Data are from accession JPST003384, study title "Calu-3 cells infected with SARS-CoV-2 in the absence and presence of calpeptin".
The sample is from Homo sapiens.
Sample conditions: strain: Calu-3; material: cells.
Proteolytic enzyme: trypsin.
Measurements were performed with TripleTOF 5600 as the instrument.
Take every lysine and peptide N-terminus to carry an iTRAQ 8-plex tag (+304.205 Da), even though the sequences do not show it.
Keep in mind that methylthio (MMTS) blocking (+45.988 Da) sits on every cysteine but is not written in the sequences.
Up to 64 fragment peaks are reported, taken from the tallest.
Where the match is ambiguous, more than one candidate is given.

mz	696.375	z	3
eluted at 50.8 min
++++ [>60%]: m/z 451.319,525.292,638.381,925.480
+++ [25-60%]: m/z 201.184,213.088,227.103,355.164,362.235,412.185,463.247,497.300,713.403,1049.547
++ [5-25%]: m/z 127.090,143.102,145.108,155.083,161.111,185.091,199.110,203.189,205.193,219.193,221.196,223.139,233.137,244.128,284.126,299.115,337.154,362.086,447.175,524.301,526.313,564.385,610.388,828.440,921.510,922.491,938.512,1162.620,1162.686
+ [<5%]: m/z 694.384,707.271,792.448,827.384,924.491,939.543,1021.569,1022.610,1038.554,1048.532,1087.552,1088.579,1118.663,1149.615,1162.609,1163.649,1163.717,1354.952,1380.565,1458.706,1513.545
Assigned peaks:
y1 +K: 451.319
y3 +CL: 713.403
y4 +D: 828.440
y5 +P: 925.480
y5++: 463.247
y6 +L: 1038.554
b1 +G: 362.235
b2 +Y: 525.292
b3 +L: 638.381
b5 +GP: 792.448
b6 +E: 921.510
b7 +Q: 1049.547
b8 +L: 1162.620
y7-NH3: 1149.615
a2: 497.300
a3: 610.388
a7: 1021.569
int. GP: 155.083
int. PD-CO: 185.091
int. PE-CO: 199.110
int. PD: 213.088
int. PE: 227.103
int. GPE: 284.126
int. PEQ-H2O: 337.154
int. PEQ: 355.164
int. PDC: 362.086
int. GPEQ: 412.185
Rank 1: GYLGPEQLPDCLK
Match confidence: 99%
Modifications: only the fixed ones
Elemental formula: C79[13C]14H151N21[15N]2O26S2
Monoisotopic mass: 2086.1052 Da
Share of listed intensity explained: 72%
Bond coverage: 10 of 12
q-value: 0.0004
Organism: Homo sapiens
Neutral mass: 2086.103 Da